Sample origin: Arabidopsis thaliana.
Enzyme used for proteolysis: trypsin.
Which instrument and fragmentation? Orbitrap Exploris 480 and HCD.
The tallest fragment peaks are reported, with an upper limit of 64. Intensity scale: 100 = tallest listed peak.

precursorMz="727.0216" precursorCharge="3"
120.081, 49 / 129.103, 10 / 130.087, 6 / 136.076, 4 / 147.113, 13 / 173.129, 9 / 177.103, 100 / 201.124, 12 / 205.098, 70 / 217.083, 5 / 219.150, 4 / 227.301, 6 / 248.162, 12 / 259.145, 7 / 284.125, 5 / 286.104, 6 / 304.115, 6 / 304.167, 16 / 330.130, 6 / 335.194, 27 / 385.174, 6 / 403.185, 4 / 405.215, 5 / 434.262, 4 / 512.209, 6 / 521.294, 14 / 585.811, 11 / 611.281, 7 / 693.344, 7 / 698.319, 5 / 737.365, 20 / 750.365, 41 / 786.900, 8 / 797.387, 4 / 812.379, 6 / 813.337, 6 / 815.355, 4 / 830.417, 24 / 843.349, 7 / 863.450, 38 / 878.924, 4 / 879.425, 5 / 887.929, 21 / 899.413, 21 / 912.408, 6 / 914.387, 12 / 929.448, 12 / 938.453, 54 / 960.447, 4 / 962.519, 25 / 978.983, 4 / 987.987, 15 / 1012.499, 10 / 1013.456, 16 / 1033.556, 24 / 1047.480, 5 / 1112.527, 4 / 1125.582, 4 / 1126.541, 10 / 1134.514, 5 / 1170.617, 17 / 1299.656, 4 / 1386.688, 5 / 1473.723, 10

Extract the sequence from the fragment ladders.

For the precursor at m/z 727.0216 in charge state 3+, the neutral mass is 2178.043 Da.

Starting from water plus a proton (19.018), the y series reads from the C-terminus:
y1 147.113: +128.095 = K
y2 248.162: +101.049 = T
y3 335.194: +87.032 = S
y4 434.262: +99.068 = V
y5 521.294: +87.032 = S
y7 693.344: +172.050 = a gap (could be D + G, in either order)
y8 750.365: +57.021 = G
y9 863.450: +113.085 = L/I
y10 962.519: +99.069 = V
y11 1033.556: +71.037 = A
y12 1170.617: +137.061 = H
y13 1299.656: +129.039 = E
y14 1386.688: +87.032 = S
y15 1473.723: +87.035 = S
From: last y ion; to: whole peptide (MH+); difference: 705.33 = a gap (residues unknown)

From the N-terminus, the b series, with one proton (1.007) as its origin:
b2 205.098: +204.091 = a gap (could be F + G, in either order)
b3 304.167: +99.069 = V
b4 405.215: +101.048 = T

Given the precursor mass, the b ion at 405.215 and the y ion at 1473.723 break bonds that are 301.12 apart: a gap (could be D + W, in either order)

The steps fix [204.091 Da]VT[301.12 Da]SSEHAVLG[172.050 Da]SVSTK, where a mass stands for residues that they leave open. Each L may be isoleucine.

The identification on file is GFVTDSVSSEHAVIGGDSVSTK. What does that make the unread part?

204.091 = GF (calculated 204.090)
301.12 = DSV (calculated 301.127)
172.050 = GD (calculated 172.048)
The peptide's calculated mass is 2178.044 Da.

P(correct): 99%
Peak labels:
mz,ion
120.081,F immonium
129.103,y1-H2O
130.087,y1-NH3
147.113,y1
173.129,int. VT-CO
177.103,a2
201.124,int. VT
205.098,b2
217.083,int. TD
248.162,y2
286.104,int. TDS-H2O
304.115,int. TDS
304.167,b3
335.194,y3
403.185,int. VTDS
405.215,b4
434.262,y4
521.294,y5
585.811,y12^2
693.344,y7
737.365,y15^2
750.365,y8
786.900,y16^2
830.417,y17^2
863.450,y9
878.924,y18-H2O^2
879.425,y18-H2O^2 isotope
887.929,y18^2
929.448,y19-H2O^2
938.453,y19^2
962.519,y10
978.983,y20-H2O^2
987.987,y20^2
1033.556,y11
1170.617,y12
1299.656,y13
1386.688,y14
1473.723,y15